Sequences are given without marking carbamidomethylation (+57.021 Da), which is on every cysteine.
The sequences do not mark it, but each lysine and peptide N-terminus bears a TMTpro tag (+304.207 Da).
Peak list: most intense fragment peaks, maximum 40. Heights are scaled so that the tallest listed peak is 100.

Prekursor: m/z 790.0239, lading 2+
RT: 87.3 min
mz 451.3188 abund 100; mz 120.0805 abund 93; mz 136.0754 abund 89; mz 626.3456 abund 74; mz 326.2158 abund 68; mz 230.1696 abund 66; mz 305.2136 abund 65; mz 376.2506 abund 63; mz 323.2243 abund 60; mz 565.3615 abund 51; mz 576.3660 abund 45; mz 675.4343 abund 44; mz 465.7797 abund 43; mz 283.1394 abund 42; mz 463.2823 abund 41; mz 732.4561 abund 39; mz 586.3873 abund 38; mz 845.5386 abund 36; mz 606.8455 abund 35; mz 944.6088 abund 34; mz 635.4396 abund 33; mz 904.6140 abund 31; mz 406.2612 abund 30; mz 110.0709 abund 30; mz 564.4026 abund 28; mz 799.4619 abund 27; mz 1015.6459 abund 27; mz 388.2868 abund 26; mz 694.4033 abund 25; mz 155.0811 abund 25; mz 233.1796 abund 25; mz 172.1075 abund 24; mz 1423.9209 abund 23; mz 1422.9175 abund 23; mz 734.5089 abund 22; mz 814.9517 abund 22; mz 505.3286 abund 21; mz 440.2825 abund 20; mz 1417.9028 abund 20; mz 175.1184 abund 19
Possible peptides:
1. TVAVGIVAIK - 99%
Modified residues: only the fixed ones
Intensity explained: 34%
Backbone bonds with an ion: 9 of 9
Source protein: Fibroblast growth factor 7 (FGF7, P21781)
Residues: 102-111
Species: Homo sapiens
Precursor neutral mass: 1578.033 Da
Fragment annotation:
| m/z | ion |
|---|---|
| 451.32 | y1 |
| 305.21 | whole tag |
| 576.37 | b3 |
| 675.43 | b4 |
| 732.46 | b5 |
| 845.54 | b6 |
| 944.61 | b7 |
| 635.44 | y3 |
| 904.61 | y6 |
| 406.26 | b1 |
| 564.40 | y2 |
| 1015.65 | b8 |
| 734.51 | y4 |
| 505.33 | b2 |

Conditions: The specimen is from Homo sapiens. Digest: trypsin. Acquired on Orbitrap Exploris 480 with HCD.